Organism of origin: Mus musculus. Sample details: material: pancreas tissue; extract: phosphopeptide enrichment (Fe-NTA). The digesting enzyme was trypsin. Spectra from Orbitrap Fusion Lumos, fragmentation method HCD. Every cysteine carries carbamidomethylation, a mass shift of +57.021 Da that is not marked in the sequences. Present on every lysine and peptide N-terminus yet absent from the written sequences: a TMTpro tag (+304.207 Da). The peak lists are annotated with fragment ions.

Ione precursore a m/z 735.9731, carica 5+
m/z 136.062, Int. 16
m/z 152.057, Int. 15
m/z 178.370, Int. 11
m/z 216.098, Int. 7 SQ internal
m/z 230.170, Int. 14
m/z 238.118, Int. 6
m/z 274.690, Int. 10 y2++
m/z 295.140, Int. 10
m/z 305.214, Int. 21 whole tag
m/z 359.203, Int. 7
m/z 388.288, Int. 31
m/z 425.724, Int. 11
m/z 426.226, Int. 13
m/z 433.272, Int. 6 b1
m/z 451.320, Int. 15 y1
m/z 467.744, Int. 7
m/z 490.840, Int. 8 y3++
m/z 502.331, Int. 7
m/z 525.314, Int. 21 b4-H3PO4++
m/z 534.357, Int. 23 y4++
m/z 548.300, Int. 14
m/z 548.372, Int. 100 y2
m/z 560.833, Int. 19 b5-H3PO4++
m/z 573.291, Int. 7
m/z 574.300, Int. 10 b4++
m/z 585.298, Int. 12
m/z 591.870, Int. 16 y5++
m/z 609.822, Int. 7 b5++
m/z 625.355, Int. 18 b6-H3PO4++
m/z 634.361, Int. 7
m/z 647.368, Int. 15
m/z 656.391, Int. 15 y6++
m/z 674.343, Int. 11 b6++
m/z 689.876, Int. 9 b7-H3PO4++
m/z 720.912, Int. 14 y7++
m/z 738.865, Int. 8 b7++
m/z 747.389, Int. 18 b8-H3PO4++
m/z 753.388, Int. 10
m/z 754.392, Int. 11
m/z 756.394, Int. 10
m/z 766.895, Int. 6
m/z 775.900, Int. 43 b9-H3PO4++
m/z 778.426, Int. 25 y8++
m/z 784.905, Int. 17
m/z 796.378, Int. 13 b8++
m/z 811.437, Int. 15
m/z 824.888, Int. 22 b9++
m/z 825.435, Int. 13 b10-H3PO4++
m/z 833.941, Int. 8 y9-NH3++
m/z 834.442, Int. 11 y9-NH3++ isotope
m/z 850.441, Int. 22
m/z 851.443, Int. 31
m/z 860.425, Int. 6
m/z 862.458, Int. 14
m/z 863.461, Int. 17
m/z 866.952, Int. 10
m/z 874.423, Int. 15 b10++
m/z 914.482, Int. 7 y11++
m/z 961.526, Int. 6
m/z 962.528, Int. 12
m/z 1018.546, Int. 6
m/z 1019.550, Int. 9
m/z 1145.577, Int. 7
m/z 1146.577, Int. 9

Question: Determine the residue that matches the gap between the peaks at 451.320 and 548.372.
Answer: Taking the difference yields 97.052, in agreement with proline (P), residue mass 97.053.

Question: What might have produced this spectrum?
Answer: QKS[+79.9663]DAEEDGVTGSQDEEDSKPK (0.99)